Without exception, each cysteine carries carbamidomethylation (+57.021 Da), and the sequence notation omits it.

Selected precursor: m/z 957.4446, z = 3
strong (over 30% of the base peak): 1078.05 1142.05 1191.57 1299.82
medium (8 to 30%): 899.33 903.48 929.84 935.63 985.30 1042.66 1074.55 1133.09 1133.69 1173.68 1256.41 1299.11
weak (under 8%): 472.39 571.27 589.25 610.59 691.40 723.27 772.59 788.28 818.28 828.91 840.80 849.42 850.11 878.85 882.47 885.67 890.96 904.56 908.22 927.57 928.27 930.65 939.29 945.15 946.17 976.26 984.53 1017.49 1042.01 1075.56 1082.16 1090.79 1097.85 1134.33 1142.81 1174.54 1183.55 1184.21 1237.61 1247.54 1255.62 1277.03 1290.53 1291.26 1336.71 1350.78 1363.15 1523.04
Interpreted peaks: no ion series assigned
Possible sequences: unidentified
Neutral mass: 2869.312 Da

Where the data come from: The biological material was derived from Homo sapiens. Experimental condition: strain: HEK293T; material: Flag-immunopurified G6PD from cells; genotype: G6PD site-specific acetyl-lysine K386; extract: in-gel trypsin digest of G6PD band. The digest was prepared with trypsin. Note that the data were acquired on LTQ Orbitrap with CID fragmentation. Expect fragment mass errors of up to 0.5 m/z.